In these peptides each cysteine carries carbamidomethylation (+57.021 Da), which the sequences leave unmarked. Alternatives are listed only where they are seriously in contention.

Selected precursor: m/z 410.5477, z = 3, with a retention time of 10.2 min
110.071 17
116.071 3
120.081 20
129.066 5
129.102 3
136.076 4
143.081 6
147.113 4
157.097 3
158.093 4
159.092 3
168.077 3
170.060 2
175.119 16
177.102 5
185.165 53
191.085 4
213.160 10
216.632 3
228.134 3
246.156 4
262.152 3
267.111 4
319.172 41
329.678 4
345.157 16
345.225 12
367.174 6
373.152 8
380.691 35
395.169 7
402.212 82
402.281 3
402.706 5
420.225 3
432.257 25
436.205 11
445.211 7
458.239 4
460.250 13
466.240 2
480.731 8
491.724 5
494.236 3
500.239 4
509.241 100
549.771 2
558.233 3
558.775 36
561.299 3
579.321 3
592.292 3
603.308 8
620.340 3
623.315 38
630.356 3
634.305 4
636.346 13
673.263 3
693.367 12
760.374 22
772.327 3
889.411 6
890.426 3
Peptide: IVGAEHYDVAR, 0.99
Mods: none | Formula: C54H84N16O17 | Calculated monoisotopic mass: 1228.6200 Da | Share of listed intensity explained: 57% | Backbone bonds with an ion: 10 of 10 | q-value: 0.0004 | Residues whose order the peaks leave open: none
Assigned peaks:
| m/z | ion |
|---|---|
| 110.07 | imm H |
| 129.07 | int(GA) |
| 129.10 | int(VG-CO) |
| 136.08 | imm Y |
| 157.10 | int(VG) |
| 158.09 | y1-NH3+ |
| 175.12 | y1+ |
| 185.17 | a2+ |
| 213.16 | b2+ |
| 228.13 | int(VGA) |
| 246.16 | y2+ |
| 267.11 | int(EH) |
| 345.23 | y3+ |
| 380.69 | y6++ |
| 395.17 | int(GAEH) |
| 436.21 | y7-H2O++ |
| 445.21 | y7++ |
| 460.25 | y4+ |
| 480.73 | y8++ |
| 500.24 | y9-H2O++ |
| 509.24 | y9++ |
| 549.77 | y10-H2O++ |
| 558.78 | y10++ |
| 623.32 | y5+ |
| 760.37 | y6+ |
| 889.41 | y7+ |

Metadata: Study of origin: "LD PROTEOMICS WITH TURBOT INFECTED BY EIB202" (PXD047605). Sample: Scophthalmus maximus. Sample details: material: liver lipid droplets; time: 48 hours post-injection; treatment: PBS injection (control). The protease used was trypsin. Instrument = Q Exactive HF; fragmentation = HCD.